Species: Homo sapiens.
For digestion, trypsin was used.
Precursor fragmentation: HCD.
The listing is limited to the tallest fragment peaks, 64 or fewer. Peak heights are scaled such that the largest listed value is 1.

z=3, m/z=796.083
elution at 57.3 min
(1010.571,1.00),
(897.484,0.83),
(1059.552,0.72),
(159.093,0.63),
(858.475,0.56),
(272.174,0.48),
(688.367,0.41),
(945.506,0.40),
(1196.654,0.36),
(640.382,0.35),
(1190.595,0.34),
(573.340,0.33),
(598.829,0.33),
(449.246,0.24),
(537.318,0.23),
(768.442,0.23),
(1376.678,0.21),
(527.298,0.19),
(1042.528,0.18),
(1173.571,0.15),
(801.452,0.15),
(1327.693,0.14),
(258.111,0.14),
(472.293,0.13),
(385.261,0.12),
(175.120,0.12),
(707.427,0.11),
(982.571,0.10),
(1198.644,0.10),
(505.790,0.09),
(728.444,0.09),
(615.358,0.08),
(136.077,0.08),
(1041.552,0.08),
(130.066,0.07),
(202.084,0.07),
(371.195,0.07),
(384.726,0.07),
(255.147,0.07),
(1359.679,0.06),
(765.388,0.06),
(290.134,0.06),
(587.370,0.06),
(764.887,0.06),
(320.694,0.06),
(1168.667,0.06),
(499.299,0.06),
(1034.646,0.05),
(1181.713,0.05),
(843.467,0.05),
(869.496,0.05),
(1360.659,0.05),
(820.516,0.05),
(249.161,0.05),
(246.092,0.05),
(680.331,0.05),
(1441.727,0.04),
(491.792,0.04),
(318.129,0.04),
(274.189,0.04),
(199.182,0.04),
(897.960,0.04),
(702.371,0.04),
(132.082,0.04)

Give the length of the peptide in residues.
The peptide is 20 residues long.

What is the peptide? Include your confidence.
REQIIQEIWMNSGLDTSLPR
Certainty: secure, 99%

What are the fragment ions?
[(159.093, "W immonium"), (175.120, "y1"), (202.084, "int. NS"), (246.092, "int. MN"), (255.147, "y2-NH3"), (258.111, "int. EQ"), (272.174, "y2"), (290.134, "int. WM-CO"), (318.129, "int. WM"), (320.694, "b5^2"), (371.195, "int. EQI"), (384.726, "b6^2"), (385.261, "y3"), (449.246, "b7^2"), (472.293, "y4"), (499.299, "a4"), (505.790, "b8^2"), (527.298, "b4"), (573.340, "y5"), (598.829, "b9^2"), (640.382, "b5"), (680.331, "y12-NH3^2"), (688.367, "y6"), (764.887, "b12^2"), (765.388, "b12^2 iso1"), (768.442, "b6"), (801.452, "y7"), (858.475, "y8"), (869.496, "a7"), (897.484, "b7"), (945.506, "y9"), (982.571, "a8"), (1010.571, "b8"), (1042.528, "y10-NH3"), (1059.552, "y10"), (1173.571, "y11-NH3"), (1190.595, "y11"), (1196.654, "b9"), (1327.693, "b10"), (1376.678, "y12"), (1441.727, "b11")]

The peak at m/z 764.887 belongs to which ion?
The ion observed at m/z 764.887 is b12^2. It represents the first 12 residues (REQIIQEIWMNS), charge 2+.

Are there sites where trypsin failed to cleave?
1, namely after R1.